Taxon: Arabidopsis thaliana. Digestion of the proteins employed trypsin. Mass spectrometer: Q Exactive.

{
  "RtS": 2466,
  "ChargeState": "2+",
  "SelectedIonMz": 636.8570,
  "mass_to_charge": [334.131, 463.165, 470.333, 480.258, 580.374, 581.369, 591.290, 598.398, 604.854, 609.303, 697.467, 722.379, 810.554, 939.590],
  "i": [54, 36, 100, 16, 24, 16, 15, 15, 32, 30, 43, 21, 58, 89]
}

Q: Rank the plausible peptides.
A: M(+15.99)WELVQPLLK, probability 99%

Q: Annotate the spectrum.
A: 470.333: y4; 598.398: y5 +Q; 697.467: y6 +V; 810.554: y7 +L; 939.590: y8 +E; 463.165: b3 +M(+15.99)WE; 581.369: y5-17

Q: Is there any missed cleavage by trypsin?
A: There are none.